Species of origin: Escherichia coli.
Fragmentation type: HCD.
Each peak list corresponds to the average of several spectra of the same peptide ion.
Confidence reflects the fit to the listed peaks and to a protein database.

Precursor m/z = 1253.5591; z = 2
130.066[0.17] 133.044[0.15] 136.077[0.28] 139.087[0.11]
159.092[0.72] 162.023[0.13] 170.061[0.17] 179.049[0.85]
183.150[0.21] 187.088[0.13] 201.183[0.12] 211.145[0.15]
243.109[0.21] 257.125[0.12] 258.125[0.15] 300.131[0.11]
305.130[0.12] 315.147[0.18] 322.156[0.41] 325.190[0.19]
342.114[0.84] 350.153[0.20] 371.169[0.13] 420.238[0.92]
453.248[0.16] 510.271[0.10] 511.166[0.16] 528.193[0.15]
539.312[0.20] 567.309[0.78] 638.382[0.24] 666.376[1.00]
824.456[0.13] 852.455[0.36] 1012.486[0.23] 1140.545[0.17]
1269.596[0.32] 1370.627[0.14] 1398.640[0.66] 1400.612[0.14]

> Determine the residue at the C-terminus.
Cysteine (C).

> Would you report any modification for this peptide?
Yes, it bears an iTRAQ 8-plex tag on the N-terminus, carbamidomethylation on C5 and carbamidomethylation on C17.

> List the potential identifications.
1) (+304.21)-DFVWC(+57.02)QEEPLNQGAWYC(+57.02) (99%)

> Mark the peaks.
133.044 -> imm. C(cam) | 136.077 -> imm. Y | 159.092 -> imm. W | 179.049 -> y1 | 183.150 -> int. PL-CO | 211.145 -> int. PL | 243.109 -> int. NQ | 257.125 -> int. QGA | 258.125 -> int. AW | 300.131 -> int. NQG | 315.147 -> int. GAW | 322.156 -> int. WY-CO | 325.190 -> int. PLN | 342.114 -> y2 | 350.153 -> int. WY | 371.169 -> int. NQGA | 420.238 -> b1 | 453.248 -> int. PLNQ | 510.271 -> int. PLNQG | 528.193 -> y3 | 539.312 -> a2 | 567.309 -> b2 | 638.382 -> a3 | 666.376 -> b3 | 824.456 -> a4 | 852.455 -> b4 | 1012.486 -> b5 | 1140.545 -> b6 | 1269.596 -> b7 | 1370.627 -> a8 | 1398.640 -> b8

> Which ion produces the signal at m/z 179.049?
m/z 179.049 is assigned as y1, that is, the last residue (C), charge 1+.